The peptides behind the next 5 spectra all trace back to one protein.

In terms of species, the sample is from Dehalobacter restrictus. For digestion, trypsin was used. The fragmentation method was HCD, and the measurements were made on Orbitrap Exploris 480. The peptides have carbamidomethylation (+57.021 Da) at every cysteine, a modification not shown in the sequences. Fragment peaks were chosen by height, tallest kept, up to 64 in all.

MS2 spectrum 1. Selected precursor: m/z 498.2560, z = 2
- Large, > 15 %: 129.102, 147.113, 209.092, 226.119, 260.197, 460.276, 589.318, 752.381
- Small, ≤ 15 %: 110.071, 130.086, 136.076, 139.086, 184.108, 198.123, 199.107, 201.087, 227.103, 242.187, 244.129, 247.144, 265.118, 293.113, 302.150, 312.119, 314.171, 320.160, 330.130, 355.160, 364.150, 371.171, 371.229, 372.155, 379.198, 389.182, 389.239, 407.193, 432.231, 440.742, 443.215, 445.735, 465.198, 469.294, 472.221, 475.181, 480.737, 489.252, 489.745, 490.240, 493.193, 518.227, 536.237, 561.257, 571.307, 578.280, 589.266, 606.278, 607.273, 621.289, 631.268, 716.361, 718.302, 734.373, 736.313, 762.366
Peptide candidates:
* DKYEAELK, 0.99
Labelled peaks:
129.102: y1-H2O
130.086: y1-NH3
136.076: imm. Y
147.113: y1
201.087: int. EA
226.119: b2-H2O
227.103: b2-NH3
242.187: y2-H2O
244.129: b2
260.197: y2
265.118: int. YE-CO
293.113: int. YE
312.119: int. EAE-H2O
314.171: int. AEL
330.130: int. EAE
364.150: int. YEA
371.229: y3-H2O
379.198: a3
389.182: b3-H2O
389.239: y3
407.193: b3
432.231: y7-NH3 2+
440.742: y7 2+
443.215: int. EAEL
460.276: y4
489.252: parent-H2O 2+
489.745: parent-NH3 2+
493.193: int. YEAE
518.227: b4-H2O
536.237: b4
571.307: y5-H2O
589.266: b5-H2O
589.318: y5
607.273: b5
718.302: b6-H2O
734.373: y6-H2O
736.313: b6
752.381: y6

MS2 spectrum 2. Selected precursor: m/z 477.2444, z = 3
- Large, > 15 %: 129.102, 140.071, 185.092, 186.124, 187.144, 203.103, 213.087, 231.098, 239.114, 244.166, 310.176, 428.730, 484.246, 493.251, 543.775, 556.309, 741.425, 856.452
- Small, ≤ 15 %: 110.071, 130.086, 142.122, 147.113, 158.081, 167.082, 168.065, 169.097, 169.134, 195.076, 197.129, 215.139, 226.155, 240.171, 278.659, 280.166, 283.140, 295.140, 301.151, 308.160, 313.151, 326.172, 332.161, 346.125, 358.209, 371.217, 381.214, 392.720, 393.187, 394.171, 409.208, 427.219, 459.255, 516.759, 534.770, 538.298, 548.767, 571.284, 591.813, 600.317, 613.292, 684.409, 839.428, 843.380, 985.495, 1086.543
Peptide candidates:
* ETLTEDGKPTNPK, 0.99
Labelled peaks:
129.102: y1-H2O
130.086: y1-NH3
147.113: y1
186.124: int. GK
187.144: int. TL-CO
197.129: int. TL-H2O
203.103: a2
213.087: b2-H2O
215.139: int. TL
226.155: y2-H2O
231.098: b2
244.166: y2
278.659: y5 2+
295.140: int. PTN-H2O
301.151: int. DGK
313.151: int. PTN
326.172: b3-H2O
346.125: int. TED
358.209: y3
371.217: y7 2+
427.219: b4-H2O
428.730: y8 2+
459.255: y4
484.246: y9-H2O 2+
493.251: y9 2+
534.770: y10-H2O 2+
538.298: y5-H2O
543.775: y10 2+
556.309: y5
600.317: y11 2+
684.409: y6
741.425: y7
839.428: y8-NH3
856.452: y8
985.495: y9
1086.543: y10

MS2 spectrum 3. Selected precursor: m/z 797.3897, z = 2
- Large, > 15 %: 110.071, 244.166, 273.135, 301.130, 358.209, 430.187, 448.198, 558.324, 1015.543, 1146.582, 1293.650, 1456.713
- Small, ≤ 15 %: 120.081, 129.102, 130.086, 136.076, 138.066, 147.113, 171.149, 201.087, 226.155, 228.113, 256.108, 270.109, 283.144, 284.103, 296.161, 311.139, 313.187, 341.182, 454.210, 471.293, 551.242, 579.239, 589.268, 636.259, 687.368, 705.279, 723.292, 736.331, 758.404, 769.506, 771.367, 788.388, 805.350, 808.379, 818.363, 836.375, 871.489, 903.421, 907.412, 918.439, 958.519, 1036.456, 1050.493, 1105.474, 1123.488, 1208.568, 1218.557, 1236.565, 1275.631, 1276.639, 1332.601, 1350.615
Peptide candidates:
* HYFMGSLAESLNPK, 0.99
Labelled peaks:
110.071: imm. H
120.081: imm. F
129.102: y1-H2O
130.086: y1-NH3
136.076: imm. Y
147.113: y1
201.087: int. AE
226.155: y2-H2O
244.166: y2
273.135: a2
283.144: int. YF-CO
301.130: b2
311.139: int. YF
341.182: y3-NH3
358.209: y3
430.187: b3-H2O
448.198: b3
454.210: b8 2+
471.293: y4
551.242: a4
558.324: y5
579.239: b4
636.259: b5
687.368: y6
705.279: b6-H2O
723.292: b6
758.404: y7
788.388: parent-H2O 2+
808.379: a7
818.363: b7-H2O
836.375: b7
871.489: y8
907.412: b8
958.519: y9
1015.543: y10
1036.456: b9
1105.474: b10-H2O
1123.488: b10
1146.582: y11
1218.557: b11-H2O
1236.565: b11
1275.631: y12-H2O
1276.639: y12-H2O M+1
1293.650: y12
1332.601: b12-H2O
1350.615: b12
1456.713: y13

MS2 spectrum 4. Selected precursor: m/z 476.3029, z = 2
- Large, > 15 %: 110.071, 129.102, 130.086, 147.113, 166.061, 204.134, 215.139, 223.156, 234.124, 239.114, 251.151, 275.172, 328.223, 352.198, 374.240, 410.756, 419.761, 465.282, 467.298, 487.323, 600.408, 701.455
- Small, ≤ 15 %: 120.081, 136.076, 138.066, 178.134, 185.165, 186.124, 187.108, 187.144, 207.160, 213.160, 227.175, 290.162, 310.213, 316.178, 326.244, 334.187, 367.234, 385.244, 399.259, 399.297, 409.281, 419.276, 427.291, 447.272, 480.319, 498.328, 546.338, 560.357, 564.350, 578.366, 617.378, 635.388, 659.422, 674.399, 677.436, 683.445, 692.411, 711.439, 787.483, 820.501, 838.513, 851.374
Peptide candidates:
* IHTILVAGK, 0.99
Labelled peaks:
110.071: imm. H
129.102: y1-H2O
130.086: y1-NH3
147.113: y1
185.165: int. LV-CO
186.124: y2-H2O
187.108: y2-NH3
187.144: int. TI-CO
204.134: y2
213.160: int. LV
215.139: int. TI
223.156: a2
227.175: int. IL
239.114: int. HT
251.151: b2
275.172: y3
310.213: int. TIL-H2O
326.244: int. ILV
328.223: int. TIL
334.187: b3-H2O
352.198: b3
374.240: y4
410.756: y8-H2O 2+
419.761: y8 2+
427.291: int. TILV
447.272: b4-H2O
465.282: b4
467.298: parent-H2O 2+
487.323: y5
560.357: b5-H2O
578.366: b5
600.408: y6
659.422: b6-H2O
677.436: b6
683.445: y7-H2O
701.455: y7
787.483: b8-H2O
820.501: y8-H2O
838.513: y8

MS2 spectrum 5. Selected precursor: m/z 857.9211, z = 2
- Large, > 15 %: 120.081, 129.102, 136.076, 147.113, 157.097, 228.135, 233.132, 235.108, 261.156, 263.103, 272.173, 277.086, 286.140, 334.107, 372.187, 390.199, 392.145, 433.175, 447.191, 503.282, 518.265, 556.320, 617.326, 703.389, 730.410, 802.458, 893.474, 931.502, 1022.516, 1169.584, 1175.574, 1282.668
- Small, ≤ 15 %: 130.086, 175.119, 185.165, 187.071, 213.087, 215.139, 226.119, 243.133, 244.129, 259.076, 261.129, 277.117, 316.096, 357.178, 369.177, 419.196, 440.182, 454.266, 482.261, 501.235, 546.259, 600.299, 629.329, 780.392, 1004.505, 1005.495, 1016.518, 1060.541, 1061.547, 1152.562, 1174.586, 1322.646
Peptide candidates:
* VGEM[Oxidation]IFEYLNLENK, 0.99
Labelled peaks:
120.081: imm. F
129.102: a2
130.086: y1-NH3
136.076: imm. Y
147.113: y1
157.097: b2
187.071: int. GE
215.139: int. LE-CO
228.135: int. LN
233.132: int. M[Oxidation]I-CO
243.133: int. LE
244.129: y2-NH3
259.076: int. EM[Oxidation]-H2O
261.129: int. M[Oxidation]I
261.156: y2
277.086: int. EM[Oxidation]
277.117: int. FE
286.140: b3
316.096: int. GEM[Oxidation]-H2O
334.107: int. GEM[Oxidation]
357.178: int. NLE
369.177: b4-CH4SO
372.187: y3-H2O
390.199: y3
433.175: b4
440.182: int. FEY
447.191: int. GEM[Oxidation]I
482.261: b5-CH4SO
503.282: y4
518.265: a5
546.259: b5
600.299: y5-NH3
617.326: y5
629.329: b6-CH4SO
730.410: y6
893.474: y7
1004.505: y8-H2O
1005.495: y8-NH3
1022.516: y8
1152.562: y9-NH3
1169.584: y9
1282.668: y10
Likely interfering peptide: DFEFNEEVFGGAVPR (2+), giving y1 175.119, b2 263.103, y2 272.173, b3 392.145, y6 556.320, y7 703.389, y8 802.458, y9 931.502, y10 1060.541, y11 1174.586

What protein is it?
Chromosome segregation protein ParM (GQ588_07230, A0A857DGK6).

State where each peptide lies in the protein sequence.
HYFMGSLAESLNPK (76-89), DKYEAELK (140-147), ETLTEDGKPTNPK (184-196), IHTILVAGK (314-322), VGEMIFEYLNLENK (323-336).

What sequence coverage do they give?
The protein has 368 residues and they cover 58 of them (16%).